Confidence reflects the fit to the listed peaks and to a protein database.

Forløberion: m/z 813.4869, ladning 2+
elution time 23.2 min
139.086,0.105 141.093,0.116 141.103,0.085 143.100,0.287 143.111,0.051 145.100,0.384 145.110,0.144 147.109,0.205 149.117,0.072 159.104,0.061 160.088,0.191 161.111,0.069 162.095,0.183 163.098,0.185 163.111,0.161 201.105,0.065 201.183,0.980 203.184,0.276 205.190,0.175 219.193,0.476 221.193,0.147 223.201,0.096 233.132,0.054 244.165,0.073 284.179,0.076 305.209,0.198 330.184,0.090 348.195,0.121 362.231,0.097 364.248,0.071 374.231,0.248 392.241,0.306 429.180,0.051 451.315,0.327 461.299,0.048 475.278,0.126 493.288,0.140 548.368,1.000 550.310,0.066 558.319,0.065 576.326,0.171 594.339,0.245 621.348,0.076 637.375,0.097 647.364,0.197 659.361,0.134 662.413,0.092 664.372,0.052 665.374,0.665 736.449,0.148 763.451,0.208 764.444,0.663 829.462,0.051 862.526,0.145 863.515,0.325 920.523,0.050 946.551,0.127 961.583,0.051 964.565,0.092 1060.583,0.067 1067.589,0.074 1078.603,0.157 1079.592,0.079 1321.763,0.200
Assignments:
  451.315 y1
  548.368 y2
  662.413 y3
  763.451 y4
  862.526 y5
  961.583 y6
  392.241 b1
  493.288 b2
  594.339 b3
  665.374 b4
  764.444 b5
  863.515 b6
  964.565 b7
  1078.603 b8
  475.278 b2-H2O
  576.326 b3-H2O
  647.364 b4-H2O
  946.551 b7-H2O
  1060.583 b8-H2O
  364.248 a1
  637.375 a4
  736.449 a5
  305.209 whole tag
Candidate: [iTRAQ8plex]-STTAVVTNPK[iTRAQ8plex] (firm, 99%)
Modified residues: an iTRAQ 8-plex tag on the N-terminus and an iTRAQ 8-plex tag on K10 | Formula: C57[13C]14H124N18[15N]2O22 | Calculated monoisotopic mass: 1624.9609 Da | Precursor error: -1.0 ppm | Source protein: Transthyretin (TTR, P02766) | Residues: 137-146 | Species: Homo sapiens | Observed mass: 1624.959 Da | Order not shown by the fragments: none

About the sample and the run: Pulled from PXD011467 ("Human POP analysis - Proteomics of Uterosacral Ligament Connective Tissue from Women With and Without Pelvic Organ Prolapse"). The sample under study is from Homo sapiens. Sample details: material: uterosacral ligament connective tissue. Cleaved with trypsin. Instrument | Q Exactive.